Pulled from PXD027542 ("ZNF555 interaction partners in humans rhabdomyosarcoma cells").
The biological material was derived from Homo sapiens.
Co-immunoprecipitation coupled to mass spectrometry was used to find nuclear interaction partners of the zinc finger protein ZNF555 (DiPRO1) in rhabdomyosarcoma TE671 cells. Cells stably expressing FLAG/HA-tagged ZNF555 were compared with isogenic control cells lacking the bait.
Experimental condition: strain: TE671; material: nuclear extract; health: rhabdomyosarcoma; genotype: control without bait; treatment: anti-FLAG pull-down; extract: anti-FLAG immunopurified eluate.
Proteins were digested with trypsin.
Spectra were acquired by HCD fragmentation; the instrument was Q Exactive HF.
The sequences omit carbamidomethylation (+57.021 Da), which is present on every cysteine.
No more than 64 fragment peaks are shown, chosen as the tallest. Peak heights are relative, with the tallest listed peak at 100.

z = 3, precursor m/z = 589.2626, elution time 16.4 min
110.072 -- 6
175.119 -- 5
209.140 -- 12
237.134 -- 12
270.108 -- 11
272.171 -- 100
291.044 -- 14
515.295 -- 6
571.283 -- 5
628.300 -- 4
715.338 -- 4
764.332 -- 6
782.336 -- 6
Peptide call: HVEASGGSGPGDSGPSDPR
Assignment confidence: 90%
Chemical formula: C70H108N24O30
Calculated mass: 1764.7663 Da
Precursor mass error: -0.2 ppm
Share of listed intensity explained: 89%
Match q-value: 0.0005
Source protein: Zinc finger CCCH domain-containing protein 4 (ZC3H4, Q9UPT8)
Organism: Homo sapiens
Order not fixed by the main ion series: H1-V2, E3-G9, P10-D12, P15-D17
Assigned peaks: H immonium = 110.072, y1 = 175.119, a2 = 209.140, b2 = 237.134, internal PGD = 270.108, y2 = 272.171, y5 = 571.283, y6 = 628.300, y7 = 715.338, b9-H2O = 764.332, b9 = 782.336